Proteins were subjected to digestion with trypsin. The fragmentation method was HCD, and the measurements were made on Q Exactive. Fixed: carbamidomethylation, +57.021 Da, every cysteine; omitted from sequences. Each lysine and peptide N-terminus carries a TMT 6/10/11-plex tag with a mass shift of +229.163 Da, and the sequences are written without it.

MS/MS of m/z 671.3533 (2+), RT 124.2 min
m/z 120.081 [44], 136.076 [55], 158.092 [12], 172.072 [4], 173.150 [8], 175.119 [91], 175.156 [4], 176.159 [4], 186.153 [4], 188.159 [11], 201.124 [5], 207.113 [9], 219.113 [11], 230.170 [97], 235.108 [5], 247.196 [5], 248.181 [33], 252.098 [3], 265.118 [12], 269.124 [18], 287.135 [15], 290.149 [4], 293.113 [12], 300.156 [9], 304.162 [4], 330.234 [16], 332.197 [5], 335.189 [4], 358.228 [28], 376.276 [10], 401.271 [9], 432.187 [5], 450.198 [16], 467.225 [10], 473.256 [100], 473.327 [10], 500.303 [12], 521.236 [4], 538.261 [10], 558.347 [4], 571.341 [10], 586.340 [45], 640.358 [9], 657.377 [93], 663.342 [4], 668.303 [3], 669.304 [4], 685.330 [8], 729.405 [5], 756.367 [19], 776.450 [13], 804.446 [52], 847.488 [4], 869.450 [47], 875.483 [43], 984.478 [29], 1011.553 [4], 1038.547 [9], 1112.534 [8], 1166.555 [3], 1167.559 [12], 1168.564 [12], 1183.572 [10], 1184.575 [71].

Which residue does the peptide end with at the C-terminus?
R, arginine.

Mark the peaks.
175.119 -> y1, 304.162 -> y2, 467.225 -> y3, 538.261 -> y4, 685.330 -> y5, 756.367 -> y6, 869.450 -> y7, 984.478 -> y8, 358.228 -> b1, 473.256 -> b2, 586.340 -> b3, 657.377 -> b4, 804.446 -> b5, 875.483 -> b6, 1038.547 -> b7, 158.092 -> y1-NH3, 287.135 -> y2-NH3, 450.198 -> y3-NH3, 521.236 -> y4-NH3, 668.303 -> y5-NH3, 330.234 -> a1, 558.347 -> a3, 776.450 -> a5, 847.488 -> a6, 207.113 -> internal AY-CO, 219.113 -> internal AF, 235.108 -> internal AY, 265.118 -> internal YQ(deam)-CO, 290.149 -> internal AFA, 293.113 -> internal YQ(deam), 300.156 -> internal DIA, 332.197 -> internal IAF, 120.081 -> F immonium, 136.076 -> Y immonium, 230.170 -> whole tag

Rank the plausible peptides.
QDIAFAYQ(deam)R, confident, 99%

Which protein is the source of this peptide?
Annexin A2 (ANXA2, P07355), residues 69 to 77.

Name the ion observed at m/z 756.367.
What appears at m/z 756.367 is y6, namely the last 6 residues (AFAYQR), charge 1+.